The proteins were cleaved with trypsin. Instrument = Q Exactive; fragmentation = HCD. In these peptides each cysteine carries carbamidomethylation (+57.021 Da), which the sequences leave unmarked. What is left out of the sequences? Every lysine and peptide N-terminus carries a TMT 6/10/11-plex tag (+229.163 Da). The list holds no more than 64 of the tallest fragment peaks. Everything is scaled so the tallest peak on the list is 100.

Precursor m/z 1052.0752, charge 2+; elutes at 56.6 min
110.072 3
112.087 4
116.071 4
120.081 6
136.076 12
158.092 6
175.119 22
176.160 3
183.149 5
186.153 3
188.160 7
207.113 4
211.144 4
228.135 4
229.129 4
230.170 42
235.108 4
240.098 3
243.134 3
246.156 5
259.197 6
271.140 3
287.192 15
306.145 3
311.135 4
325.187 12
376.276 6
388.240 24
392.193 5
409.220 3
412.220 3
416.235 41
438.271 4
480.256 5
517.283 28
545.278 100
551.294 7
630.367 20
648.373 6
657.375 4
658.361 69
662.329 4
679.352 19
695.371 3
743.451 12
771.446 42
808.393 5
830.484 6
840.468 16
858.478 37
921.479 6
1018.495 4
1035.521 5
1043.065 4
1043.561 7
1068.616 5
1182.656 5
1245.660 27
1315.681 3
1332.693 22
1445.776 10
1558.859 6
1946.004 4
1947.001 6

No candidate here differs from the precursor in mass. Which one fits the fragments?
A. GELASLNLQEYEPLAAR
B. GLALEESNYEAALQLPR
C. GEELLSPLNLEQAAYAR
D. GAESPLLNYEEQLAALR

C; GEELLSPLNLEQAAYAR. For the b and y ions, the match counts are 4 for A, 3 for B, 21 for C and 2 for D.

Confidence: 0.90
Identified fragments:
| m/z | ion |
|---|---|
| 175.119 | y1 |
| 246.156 | y2 |
| 409.220 | y3 |
| 480.256 | y4 |
| 551.294 | y5 |
| 679.352 | y6 |
| 808.393 | y7 |
| 921.479 | y8 |
| 1035.521 | y9 |
| 1245.660 | y11 |
| 1332.693 | y12 |
| 1445.776 | y13 |
| 1558.859 | y14 |
| 287.192 | b1 |
| 416.235 | b2 |
| 545.278 | b3 |
| 658.361 | b4 |
| 771.446 | b5 |
| 858.478 | b6 |
| 1068.616 | b8 |
| 1182.656 | b9 |
| 158.092 | y1-NH3 |
| 229.129 | y2-NH3 |
| 392.193 | y3-NH3 |
| 662.329 | y6-NH3 |
| 1018.495 | y9-NH3 |
| 840.468 | b6-H2O |
| 259.197 | a1 |
| 388.240 | a2 |
| 517.283 | a3 |
| 630.367 | a4 |
| 743.451 | a5 |
| 830.484 | a6 |
| 1043.065 | p-H2O²⁺ |
| 1043.561 | p-NH3²⁺ |
| 183.149 | int PL-CO |
| 207.113 | int AY-CO |
| 211.144 | int PL |
| 228.135 | int LN |
| 235.108 | int AY |
| 243.134 | int EL |
| 271.140 | int QAA |
| 306.145 | int AAY |
| 325.187 | int PLN |
| 412.220 | int SPLN |
| 438.271 | int PLNL |
| 695.371 | int PLNLEQ |
| 112.087 | immonium R-NH3 |
| 136.076 | immonium Y |
| 230.170 | cleaved tag |